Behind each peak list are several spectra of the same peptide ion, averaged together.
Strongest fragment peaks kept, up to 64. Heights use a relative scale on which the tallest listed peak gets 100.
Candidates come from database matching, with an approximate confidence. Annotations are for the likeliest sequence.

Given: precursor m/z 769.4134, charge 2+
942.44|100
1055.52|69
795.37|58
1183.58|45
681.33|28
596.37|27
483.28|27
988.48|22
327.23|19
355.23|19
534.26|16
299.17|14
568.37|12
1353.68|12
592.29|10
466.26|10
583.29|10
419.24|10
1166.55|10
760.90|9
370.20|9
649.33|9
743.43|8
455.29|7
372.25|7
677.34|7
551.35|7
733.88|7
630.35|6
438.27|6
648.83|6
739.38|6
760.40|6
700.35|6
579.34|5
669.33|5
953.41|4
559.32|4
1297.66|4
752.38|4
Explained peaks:
299.17 → int GLQ
327.23 → a4
355.23 → b4
419.24 → y3
455.29 → a5
466.26 → b5-NH3
483.28 → b5
534.26 → y4
568.37 → a6
579.34 → b6-NH3
583.29 → y9-H2O 2+
592.29 → y9 2+
596.37 → b6
648.83 → y10 2+
649.33 → y10 2+ isotope
677.34 → y11 2+
681.33 → y5
733.88 → y12 2+
743.43 → b7
760.40 → parent-H2O 2+
760.90 → parent-NH3 2+
795.37 → y6
942.44 → y7
1055.52 → y8
1166.55 → y9-NH3
1183.58 → y9
1353.68 → y11
Best candidate: ALGLQLFNFDMIR
Match confidence: almost certain
Alternative assignments: none close
Molecular formula: C71H112N18O18S; Theoretical neutral mass: 1536.8123 Da; Bonds covered: 10 of 12; From protein: Inositol-tetrakisphosphate 1-kinase 1 (ITPK1, Q84Y01); Protein positions: 273-285

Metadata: The analysed material came from Zea mays. Fragmentation by CID.